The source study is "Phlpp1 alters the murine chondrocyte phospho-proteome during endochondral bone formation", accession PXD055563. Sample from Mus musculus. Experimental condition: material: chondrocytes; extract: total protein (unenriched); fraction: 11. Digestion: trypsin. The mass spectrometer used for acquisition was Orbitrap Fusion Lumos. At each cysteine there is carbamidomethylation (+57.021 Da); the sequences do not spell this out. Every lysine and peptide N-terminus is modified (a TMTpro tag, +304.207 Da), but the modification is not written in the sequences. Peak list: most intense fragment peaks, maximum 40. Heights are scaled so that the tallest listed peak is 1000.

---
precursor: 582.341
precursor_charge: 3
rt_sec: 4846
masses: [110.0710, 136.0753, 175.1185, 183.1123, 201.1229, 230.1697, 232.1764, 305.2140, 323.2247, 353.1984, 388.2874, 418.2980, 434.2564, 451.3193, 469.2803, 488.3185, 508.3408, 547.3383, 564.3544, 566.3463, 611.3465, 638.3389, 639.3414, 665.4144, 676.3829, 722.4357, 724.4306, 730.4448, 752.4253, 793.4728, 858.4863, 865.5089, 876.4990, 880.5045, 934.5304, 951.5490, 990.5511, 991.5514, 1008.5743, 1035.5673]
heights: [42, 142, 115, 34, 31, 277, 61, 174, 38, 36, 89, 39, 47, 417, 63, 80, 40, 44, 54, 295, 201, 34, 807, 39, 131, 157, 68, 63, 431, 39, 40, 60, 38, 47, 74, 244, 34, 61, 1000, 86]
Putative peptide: GNYILSAGVDK, very strong, 99%
Elemental formula: C66[13C]14H131N15[15N]4O23 | Theoretical neutral mass: 1744.0016 Da | Share of listed intensity explained: 52% | From protein: F-box-like/WD repeat-containing protein TBL1X (Tbl1x, Q9QXE7) | Neutral mass: 1744.001 Da
Peaks accounted for: 451.32 y1, 566.35 y2, 665.41 y3, 722.44 y4, 793.47 y5, 880.50 y6, 639.34 b3, 752.43 b4, 865.51 b5, 934.53 b6-H2O, 611.35 a3, 724.43 a4, 183.11 int LS-H2O, 201.12 int LS, 136.08 Imm-Y, 305.21 tag ion